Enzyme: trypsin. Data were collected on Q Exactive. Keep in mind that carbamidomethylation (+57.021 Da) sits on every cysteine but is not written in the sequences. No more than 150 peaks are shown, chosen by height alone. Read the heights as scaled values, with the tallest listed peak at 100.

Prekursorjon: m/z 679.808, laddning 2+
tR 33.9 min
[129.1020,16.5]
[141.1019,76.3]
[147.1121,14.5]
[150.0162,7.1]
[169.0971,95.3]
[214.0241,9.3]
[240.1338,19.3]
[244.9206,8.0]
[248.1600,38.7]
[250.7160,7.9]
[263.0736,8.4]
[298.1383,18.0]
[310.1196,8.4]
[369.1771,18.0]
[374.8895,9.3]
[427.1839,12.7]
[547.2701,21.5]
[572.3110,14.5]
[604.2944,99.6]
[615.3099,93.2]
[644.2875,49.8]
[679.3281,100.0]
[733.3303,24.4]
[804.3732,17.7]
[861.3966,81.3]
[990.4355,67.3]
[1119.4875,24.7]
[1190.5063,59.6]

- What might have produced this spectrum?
  APAEEGAEGPSDTK
Est. probability: 99%

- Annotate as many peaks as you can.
  129.1020 -> y1-H2O, 141.1019 -> a2, 147.1121 -> y1, 169.0971 -> b2, 240.1338 -> b3, 248.1600 -> y2, 298.1383 -> int. PAE, 369.1771 -> b4, 427.1839 -> int. PAEE, 547.2701 -> y5, 604.2944 -> y6, 644.2875 -> y13^2+, 733.3303 -> y7, 804.3732 -> y8, 861.3966 -> y9, 990.4355 -> y10, 1119.4875 -> y11, 1190.5063 -> y12

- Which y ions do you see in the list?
  y1, y2, y5, y6, y7, y8, y9, y10, y11, y12 and y13.